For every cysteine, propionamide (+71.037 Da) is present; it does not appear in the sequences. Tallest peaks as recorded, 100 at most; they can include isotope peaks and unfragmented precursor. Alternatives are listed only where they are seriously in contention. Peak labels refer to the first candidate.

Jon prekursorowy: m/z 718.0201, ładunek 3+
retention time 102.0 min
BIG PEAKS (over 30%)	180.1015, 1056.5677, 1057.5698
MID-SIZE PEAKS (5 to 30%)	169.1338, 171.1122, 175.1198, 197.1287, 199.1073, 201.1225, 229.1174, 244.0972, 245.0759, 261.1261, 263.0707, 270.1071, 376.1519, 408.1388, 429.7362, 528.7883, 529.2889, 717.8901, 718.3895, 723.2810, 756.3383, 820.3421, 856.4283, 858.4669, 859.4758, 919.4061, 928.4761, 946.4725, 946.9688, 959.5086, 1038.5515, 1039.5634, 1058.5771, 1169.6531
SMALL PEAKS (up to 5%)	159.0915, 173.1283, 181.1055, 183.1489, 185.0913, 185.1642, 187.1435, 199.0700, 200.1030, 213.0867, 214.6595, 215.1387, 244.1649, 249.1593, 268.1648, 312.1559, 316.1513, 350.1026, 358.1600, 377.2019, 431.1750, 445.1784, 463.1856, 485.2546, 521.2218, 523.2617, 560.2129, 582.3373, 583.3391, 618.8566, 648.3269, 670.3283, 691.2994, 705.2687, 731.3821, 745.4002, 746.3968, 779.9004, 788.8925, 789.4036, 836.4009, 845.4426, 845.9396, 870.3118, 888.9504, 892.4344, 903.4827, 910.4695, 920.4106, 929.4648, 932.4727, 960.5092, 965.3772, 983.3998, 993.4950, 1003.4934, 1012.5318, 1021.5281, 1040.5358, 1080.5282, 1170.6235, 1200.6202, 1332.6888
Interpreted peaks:
377.2019	y3 +TEK
648.3269	y5 +RD
858.4669	y7 +PI
429.7362	y7^2+
959.5086	y8 +T
1056.5677	y9 +P
528.7883	y9^2+
1169.6531	y10 +I
731.3821	y12^2+ +EY
788.8925	y13^2+ +D
845.4426	y14^2+ +I
888.9504	y15^2+ +S
946.4725	y16^2+ +D
261.1261	b2 +LM(+15.99)
376.1519	b3 +D
463.1856	b4 +S
691.2994	b6 +ID
820.3421	b7 +E
983.3998	b8 +Y
180.1015	y3-18^2+
316.1513	y5-17^2+
1038.5515	y9-18
779.9004	y13-18^2+
197.1287	b2-64
312.1559	b3-64
445.1784	b4-18
756.3383	b7-64
919.4061	b8-64
965.3772	b8-18
171.1122	internal-PT-28
173.1283	internal-SI-28
199.1073	internal-PT
201.1225	internal-SI
229.1174	internal-ID
245.0759	internal-DE
263.0707	internal-M(+15.99)D
350.1026	internal-M(+15.99)DS
358.1600	internal-IDE
408.1388	internal-DEY
431.1750	internal-DSID
521.2218	internal-IDEY
529.2889	y9^2+ M+1
845.9396	y14^2+ M+1
859.4758	y7 M+1
920.4106	b8-64 M+1
946.9688	y16^2+ M+1
960.5092	y8 M+1
1039.5634	y9-18 M+1
1057.5698	y9 M+1
1058.5771	y9 M+2
Peptide: LM(+15.99)DSIDEYIPTPIRDTEK
Certainty: almost certain
Elemental formula: C93H150N22O34S
Precursor error: -1.0 ppm
Matched intensity: 70%
Backbone bonds with an ion: 12 of 17
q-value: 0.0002
Observed mass: 2151.038 Da

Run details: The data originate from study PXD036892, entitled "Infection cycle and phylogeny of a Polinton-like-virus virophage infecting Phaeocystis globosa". Sample details: method: Q Exactive HF. Enzyme used for proteolysis: trypsin. The fragments were produced by HCD.